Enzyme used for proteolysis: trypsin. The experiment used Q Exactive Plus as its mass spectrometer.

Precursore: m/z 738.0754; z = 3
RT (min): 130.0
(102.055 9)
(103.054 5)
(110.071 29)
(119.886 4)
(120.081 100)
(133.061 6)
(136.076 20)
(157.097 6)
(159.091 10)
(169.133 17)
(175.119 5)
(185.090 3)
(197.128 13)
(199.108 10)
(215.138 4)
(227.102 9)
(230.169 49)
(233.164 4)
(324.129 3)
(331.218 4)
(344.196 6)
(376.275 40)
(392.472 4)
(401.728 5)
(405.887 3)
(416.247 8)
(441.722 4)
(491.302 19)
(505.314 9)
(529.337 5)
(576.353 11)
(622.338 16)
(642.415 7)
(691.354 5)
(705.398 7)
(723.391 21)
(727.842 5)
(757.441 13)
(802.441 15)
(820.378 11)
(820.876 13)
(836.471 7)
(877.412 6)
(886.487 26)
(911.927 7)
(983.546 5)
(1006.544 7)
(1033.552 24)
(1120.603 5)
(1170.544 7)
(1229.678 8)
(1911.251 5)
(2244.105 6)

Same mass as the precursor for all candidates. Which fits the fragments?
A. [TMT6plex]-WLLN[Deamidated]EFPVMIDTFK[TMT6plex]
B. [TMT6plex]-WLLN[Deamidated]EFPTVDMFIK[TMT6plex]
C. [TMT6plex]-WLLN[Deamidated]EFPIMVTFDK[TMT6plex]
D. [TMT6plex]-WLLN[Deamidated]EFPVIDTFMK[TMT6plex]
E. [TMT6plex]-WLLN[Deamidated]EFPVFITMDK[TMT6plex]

Select E ([TMT6plex]-WLLN[Deamidated]EFPVFITMDK[TMT6plex]).

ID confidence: confident, 99%
Fragment annotation: {"102.06": "imm. E", "120.08": "imm. F", "159.09": "imm. W", "169.13": "internal PV-CO", "197.13": "internal PV", "215.14": "internal IT", "230.17": "whole tag", "344.20": "internal FPV", "376.28": "y1", "416.25": "b1", "491.30": "y2", "529.34": "b2", "622.34": "y3", "642.42": "b3", "723.39": "y4", "757.44": "b4", "836.47": "y5", "886.49": "b5", "983.55": "y6", "1033.55": "b6", "1229.68": "b8"}